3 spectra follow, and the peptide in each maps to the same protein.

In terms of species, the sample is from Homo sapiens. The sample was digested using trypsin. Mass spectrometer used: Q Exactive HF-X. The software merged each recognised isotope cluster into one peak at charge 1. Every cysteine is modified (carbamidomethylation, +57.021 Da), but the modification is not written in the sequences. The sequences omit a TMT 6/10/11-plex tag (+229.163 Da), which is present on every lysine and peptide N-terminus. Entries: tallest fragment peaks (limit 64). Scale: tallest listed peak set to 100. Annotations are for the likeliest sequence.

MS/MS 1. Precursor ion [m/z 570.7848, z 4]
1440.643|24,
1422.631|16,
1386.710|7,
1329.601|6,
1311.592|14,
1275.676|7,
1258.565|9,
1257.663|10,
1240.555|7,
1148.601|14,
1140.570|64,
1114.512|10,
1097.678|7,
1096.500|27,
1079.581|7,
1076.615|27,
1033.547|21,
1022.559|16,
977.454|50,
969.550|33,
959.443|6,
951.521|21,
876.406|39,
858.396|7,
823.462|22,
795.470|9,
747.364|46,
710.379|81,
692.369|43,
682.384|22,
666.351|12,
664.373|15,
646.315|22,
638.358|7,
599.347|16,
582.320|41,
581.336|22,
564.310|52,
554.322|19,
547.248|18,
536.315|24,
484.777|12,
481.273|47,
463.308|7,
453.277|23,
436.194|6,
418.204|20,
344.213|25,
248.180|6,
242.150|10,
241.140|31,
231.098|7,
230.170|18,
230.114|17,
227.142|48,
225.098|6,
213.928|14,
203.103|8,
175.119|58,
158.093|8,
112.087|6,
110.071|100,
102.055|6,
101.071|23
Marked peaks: 175.119 (y1) | 418.204 (y3) | 547.248 (y4) | 646.315 (y5) | 747.364 (y6) | 876.406 (y7) | 977.454 (y8) | 1114.512 (y9) | 1258.565 (y11) | 1329.601 (y12) | 344.213 (b2) | 481.273 (b3) | 241.140 (b3²⁺) | 582.320 (b4) | 710.379 (b5) | 823.462 (b6) | 951.521 (b7) | 1022.559 (b8) | 1079.581 (b9) | 158.093 (y1-NH3) | 858.396 (y7-H2O) | 959.443 (y8-H2O) | 1096.500 (y9-H2O) | 1240.555 (y11-H2O) | 1311.592 (y12-H2O) | 1440.643 (y13-NH3) | 564.310 (b4-H2O) | 692.369 (b5-H2O) | 1148.601 (b10-H2O) | 1386.710 (b12-H2O) | 453.277 (a3) | 554.322 (a4) | 682.384 (a5) | 795.470 (a6) | 203.103 (internal TE-CO) | 225.098 (internal SH) | 230.114 (internal TQ) | 231.098 (internal TE) | 242.150 (internal QI) | 101.071 (Imm-Q) | 102.055 (Imm-E) | 110.071 (Imm-H) | 112.087 (Imm-R-NH3) | 230.170 (intact tag)
First choice: GGHTQIQAGSHTETVEQDR
Confidence in the match: near certain, 99%

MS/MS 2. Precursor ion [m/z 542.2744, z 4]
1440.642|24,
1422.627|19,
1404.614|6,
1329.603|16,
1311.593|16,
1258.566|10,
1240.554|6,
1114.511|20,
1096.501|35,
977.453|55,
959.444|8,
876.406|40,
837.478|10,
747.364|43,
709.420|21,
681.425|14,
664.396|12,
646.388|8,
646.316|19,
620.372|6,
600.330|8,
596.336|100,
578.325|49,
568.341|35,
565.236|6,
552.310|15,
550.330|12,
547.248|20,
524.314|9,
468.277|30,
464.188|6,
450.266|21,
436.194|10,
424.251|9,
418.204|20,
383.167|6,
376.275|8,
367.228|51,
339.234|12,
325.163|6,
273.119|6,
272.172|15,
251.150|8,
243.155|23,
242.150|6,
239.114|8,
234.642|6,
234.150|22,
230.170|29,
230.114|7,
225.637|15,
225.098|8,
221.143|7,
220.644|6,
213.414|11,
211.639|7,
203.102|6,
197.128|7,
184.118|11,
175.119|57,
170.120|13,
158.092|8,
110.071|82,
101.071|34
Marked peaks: 175.119 (y1) | 418.204 (y3) | 547.248 (y4) | 646.316 (y5) | 747.364 (y6) | 876.406 (y7) | 977.453 (y8) | 1114.511 (y9) | 1258.566 (y11) | 1329.603 (y12) | 367.228 (b1) | 184.118 (b1²⁺) | 468.277 (b2) | 234.642 (b2²⁺) | 596.336 (b3) | 709.420 (b4) | 837.478 (b5) | 158.092 (y1-NH3) | 273.119 (y2-NH3) | 959.444 (y8-H2O) | 1096.501 (y9-H2O) | 1240.554 (y11-H2O) | 1311.593 (y12-H2O) | 1440.642 (y13-NH3) | 450.266 (b2-H2O) | 225.637 (b2-H2O²⁺) | 578.325 (b3-H2O) | 339.234 (a1) | 568.341 (a3) | 681.425 (a4) | 225.098 (internal SH) | 230.114 (internal TQ) | 239.114 (internal HT) | 242.150 (internal QI) | 383.167 (internal GSHT) | 101.071 (Imm-Q) | 110.071 (Imm-H) | 230.170 (intact tag)
First choice: HTQIQAGSHTETVEQDR
Confidence in the match: near certain, 99%

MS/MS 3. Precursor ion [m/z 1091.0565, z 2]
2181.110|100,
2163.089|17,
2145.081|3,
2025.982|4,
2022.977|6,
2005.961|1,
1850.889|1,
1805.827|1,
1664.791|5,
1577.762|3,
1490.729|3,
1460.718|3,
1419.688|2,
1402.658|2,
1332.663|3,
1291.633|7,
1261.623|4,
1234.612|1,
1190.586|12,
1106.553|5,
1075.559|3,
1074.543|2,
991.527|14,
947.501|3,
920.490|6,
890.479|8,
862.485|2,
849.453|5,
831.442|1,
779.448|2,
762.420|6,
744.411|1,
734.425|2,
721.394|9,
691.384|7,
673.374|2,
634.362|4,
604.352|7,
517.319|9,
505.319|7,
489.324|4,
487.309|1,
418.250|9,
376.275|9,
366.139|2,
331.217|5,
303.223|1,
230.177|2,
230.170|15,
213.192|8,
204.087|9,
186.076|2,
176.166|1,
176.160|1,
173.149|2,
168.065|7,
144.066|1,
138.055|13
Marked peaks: 376.275 (y1) | 505.319 (y2) | 634.362 (y3) | 721.394 (y4) | 849.453 (y5) | 920.490 (y6) | 991.527 (y7) | 1106.553 (y8) | 1234.612 (y9) | 1291.633 (y10) | 1419.688 (y11) | 1490.729 (y12) | 1577.762 (y13) | 1664.791 (y14) | 1850.889 (y16) | 331.217 (b1) | 418.250 (b2) | 517.319 (b3) | 604.352 (b4) | 691.384 (b5) | 762.420 (b6) | 890.479 (b7) | 947.501 (b8) | 1075.559 (b9) | 1190.586 (b10) | 1261.623 (b11) | 1332.663 (b12) | 1460.718 (b13) | 1805.827 (b16) | 487.309 (y2-H2O) | 831.442 (y5-H2O) | 1402.658 (y11-NH3) | 673.374 (b5-H2O) | 744.411 (b6-H2O) | 303.223 (a1) | 489.324 (a3) | 734.425 (a6) | 862.485 (a7) | 2181.110 (parent) | 230.170 (intact tag)
First choice: TSVSSAQGQDAAQSEEK
Confidence in the match: near certain, 99%

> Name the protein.
Cornulin (CRNN, Q9UBG3).

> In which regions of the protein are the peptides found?
GGHTQIQAGSHTETVEQDR (344-362), HTQIQAGSHTETVEQDR (346-362), TSVSSAQGQDAAQSEEK (462-478).

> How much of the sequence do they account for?
Coverage by residue: 36 of 495 (7%).